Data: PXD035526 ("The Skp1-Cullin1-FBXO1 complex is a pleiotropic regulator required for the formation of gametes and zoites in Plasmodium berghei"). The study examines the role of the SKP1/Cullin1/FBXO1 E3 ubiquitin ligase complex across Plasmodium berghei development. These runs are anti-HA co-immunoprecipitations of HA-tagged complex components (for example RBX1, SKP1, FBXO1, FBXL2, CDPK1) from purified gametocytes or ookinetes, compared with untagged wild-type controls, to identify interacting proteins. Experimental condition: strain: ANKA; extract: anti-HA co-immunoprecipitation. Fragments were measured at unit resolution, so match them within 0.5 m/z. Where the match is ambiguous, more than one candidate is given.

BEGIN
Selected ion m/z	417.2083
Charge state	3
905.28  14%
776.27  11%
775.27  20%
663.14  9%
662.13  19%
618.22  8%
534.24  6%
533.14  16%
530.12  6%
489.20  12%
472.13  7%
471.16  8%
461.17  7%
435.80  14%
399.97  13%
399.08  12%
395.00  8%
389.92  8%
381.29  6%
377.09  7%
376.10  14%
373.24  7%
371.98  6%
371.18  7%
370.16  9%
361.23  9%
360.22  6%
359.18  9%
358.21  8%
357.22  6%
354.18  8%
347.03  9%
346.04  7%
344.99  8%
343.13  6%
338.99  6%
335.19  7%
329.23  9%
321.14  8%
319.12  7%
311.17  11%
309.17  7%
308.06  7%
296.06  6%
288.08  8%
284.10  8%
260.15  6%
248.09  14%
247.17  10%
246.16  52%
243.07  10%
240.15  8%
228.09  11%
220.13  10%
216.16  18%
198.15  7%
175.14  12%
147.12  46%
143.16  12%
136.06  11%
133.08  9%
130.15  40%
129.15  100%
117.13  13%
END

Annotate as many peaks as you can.
y1 147.12
y2 246.16
y3 361.23
y5 533.14
y6 662.13
y7 775.27
b2 260.15
b3 347.03
b6++ 359.18
y1-H2O 129.15
y2-H2O 228.09
y3-H2O 343.13
a3 319.12
y5 13C 534.24
y6 13C 663.14
y7 13C 776.27

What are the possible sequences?
VC(cam)SKIEGDDVK
Confidence: 99%

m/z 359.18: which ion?
m/z 359.18 is b6++: the first 6 residues (VCSKIE), charge 2+.

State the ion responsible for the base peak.
The peak at m/z 129.15 is assigned to y1-H2O, which represents the last residue (K), charge 1+ after loss of water.

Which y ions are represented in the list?
y1, y2, y3, y5, y6 and y7.